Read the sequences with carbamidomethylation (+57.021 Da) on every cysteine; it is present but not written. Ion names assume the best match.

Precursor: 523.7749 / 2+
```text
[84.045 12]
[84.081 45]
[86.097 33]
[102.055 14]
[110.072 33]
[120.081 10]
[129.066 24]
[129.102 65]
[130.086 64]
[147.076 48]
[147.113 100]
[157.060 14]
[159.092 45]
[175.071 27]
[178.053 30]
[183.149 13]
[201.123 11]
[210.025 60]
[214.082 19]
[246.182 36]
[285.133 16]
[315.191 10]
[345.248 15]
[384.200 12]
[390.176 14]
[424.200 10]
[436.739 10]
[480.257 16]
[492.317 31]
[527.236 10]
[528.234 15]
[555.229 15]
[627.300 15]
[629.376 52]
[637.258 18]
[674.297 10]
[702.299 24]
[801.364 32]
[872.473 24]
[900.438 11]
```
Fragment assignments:
147.113 → y1 +K
246.182 → y2 +V
345.248 → y3 +V
492.317 → y4 +F
629.376 → y5 +H
315.191 → y5 2+
872.473 → y7 +GW
436.739 → y7 2+
480.257 → y8 2+ +S
175.071 → b2 +SS
555.229 → b5 +GWH
702.299 → b6 +F
801.364 → b7 +V
900.438 → b8 +V
129.102 → y1-H2O
130.086 → y1-NH3
157.060 → b2-H2O
214.082 → b3-H2O
147.076 → a2
527.236 → a5
285.133 → int(HF)
384.200 → int(HFV)
528.234 → int(GWHF)
84.081 → immonium K-NH3
110.072 → immonium H
120.081 → immonium F
159.092 → immonium W
Matches:
1. SSGWHFVVK 0.99
Modified residues: none
Chemical formula: C50H71N13O12
Calculated monoisotopic mass: 1045.5345 Da
Precursor error: +0.7 ppm
Share of listed intensity explained: 75%
Cleavages seen: 7 of 8
Protein: Complement component C7 (C7, P10643)
Order not shown by the fragments: G3-W4

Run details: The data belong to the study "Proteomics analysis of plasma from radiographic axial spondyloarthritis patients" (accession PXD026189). This sample is of Homo sapiens origin. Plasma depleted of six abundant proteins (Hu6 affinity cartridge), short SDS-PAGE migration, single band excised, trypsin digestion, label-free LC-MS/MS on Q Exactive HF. Sample conditions: material: depleted plasma; treatment: adalimumab; clinical group: axial spondyloarthritis, responder. Protease for the digest: trypsin. The mass spectrometer used for acquisition was Q Exactive HF.